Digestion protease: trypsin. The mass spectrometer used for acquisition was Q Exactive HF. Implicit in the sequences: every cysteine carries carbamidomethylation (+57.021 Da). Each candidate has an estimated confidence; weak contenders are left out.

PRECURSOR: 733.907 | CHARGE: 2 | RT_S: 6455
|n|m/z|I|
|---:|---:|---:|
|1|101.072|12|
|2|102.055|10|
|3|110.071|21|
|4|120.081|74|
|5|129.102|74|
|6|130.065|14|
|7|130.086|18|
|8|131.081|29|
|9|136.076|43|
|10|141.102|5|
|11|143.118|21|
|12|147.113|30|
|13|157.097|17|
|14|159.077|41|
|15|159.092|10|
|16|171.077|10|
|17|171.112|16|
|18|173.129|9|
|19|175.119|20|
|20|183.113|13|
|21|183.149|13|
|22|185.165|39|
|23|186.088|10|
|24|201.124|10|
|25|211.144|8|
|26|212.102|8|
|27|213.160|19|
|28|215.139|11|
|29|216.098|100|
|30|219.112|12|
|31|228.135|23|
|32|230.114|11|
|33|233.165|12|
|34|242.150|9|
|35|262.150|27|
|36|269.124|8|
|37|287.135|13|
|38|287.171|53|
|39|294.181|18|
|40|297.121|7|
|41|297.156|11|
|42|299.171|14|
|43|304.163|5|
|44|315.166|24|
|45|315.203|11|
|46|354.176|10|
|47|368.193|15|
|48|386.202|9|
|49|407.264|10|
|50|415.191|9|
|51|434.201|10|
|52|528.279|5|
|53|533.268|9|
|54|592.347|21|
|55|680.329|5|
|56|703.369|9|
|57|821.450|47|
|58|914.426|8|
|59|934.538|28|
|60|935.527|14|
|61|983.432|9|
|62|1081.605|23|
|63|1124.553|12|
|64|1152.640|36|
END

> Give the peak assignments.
[(147.113, "y(1)"), (294.181, "y(2)"), (407.264, "y(3)"), (592.347, "y(5)"), (821.450, "y(7)"), (934.538, "y(8)"), (1081.605, "y(9)"), (1152.640, "y(10)"), (159.077, "b(2)"), (216.098, "b(3)"), (315.166, "b(4)"), (386.202, "b(5)"), (533.268, "b(6)"), (129.102, "y(1)-H2O"), (130.086, "y(1)-NH3"), (297.156, "b(4)-H2O"), (368.193, "b(5)-H2O"), (131.081, "a(2)"), (287.171, "a(4)"), (143.118, "internal VA-CO"), (157.097, "internal GV"), (171.112, "internal VA"), (186.088, "internal QG"), (212.102, "internal TQ-H2O"), (215.139, "internal IT"), (219.112, "internal AF"), (228.135, "internal AGV"), (230.114, "internal TQ"), (242.150, "internal QL"), (269.124, "internal TQG-H2O"), (287.135, "internal TQG"), (299.171, "internal GQL"), (415.191, "internal TQGQ"), (101.072, "imm. Q"), (120.081, "imm. F")]

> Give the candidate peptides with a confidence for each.
SAGVAFITQGQLFK [0.99]

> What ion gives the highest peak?
The ion b(3) accounts for m/z 216.098: the first 3 residues (SAG), charge 1+.

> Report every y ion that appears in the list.
y1, y2, y3, y5, y7, y8, y9 and y10.

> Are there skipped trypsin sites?
There are none.